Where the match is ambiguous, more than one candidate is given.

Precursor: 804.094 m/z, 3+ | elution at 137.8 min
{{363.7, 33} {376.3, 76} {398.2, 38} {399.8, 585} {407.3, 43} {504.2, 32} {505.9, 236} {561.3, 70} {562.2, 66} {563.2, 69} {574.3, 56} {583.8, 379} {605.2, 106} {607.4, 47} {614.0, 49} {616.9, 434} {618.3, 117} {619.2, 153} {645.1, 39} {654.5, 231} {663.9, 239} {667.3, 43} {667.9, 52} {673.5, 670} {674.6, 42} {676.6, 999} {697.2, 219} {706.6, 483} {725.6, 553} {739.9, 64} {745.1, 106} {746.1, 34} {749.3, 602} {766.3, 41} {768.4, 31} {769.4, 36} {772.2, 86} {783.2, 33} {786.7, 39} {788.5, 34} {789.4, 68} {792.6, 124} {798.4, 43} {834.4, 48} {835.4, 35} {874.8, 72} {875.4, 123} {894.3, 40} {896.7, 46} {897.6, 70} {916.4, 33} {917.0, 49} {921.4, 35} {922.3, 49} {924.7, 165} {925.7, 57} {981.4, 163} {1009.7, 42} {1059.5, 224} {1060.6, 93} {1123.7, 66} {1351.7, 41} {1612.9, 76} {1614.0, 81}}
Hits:
#1 [+229.1629]-ARPEDPDIIDPYHVLGVGAF | 60%
Fragment matches: 399.8 [b5 2+] | 505.9 [b7 2+] | 563.2 [y6] | 583.8 [b13 3+] | 616.9 [b14 3+] | 619.2 [b9 2+] | 654.5 [b15 3+] | 673.5 [b16 3+] | 676.6 [b10 2+] | 706.6 [b17 3+] | 749.3 [b19 3+] | 875.4 [b13 2+] | 924.7 [b14 2+] | 981.4 [b15 2+] | 1009.7 [b16 2+] | 1059.5 [y10] | 1060.6 [y10 13C] | 1123.7 [b8] | 1351.7 [b10] | 1612.9 [y15] | 1614.0 [y15 13C]

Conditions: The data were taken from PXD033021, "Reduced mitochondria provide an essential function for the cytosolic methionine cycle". The sample was obtained from Paratrimastix pyriformis. The sample: material: cells; tmt channels: differential centrifugation subcellular fractions (LOPIT). Digestion was done with trypsin. Fragment spectra were generated by CID and measured on Orbitrap Fusion. Expect fragment mass errors of up to 0.5 m/z.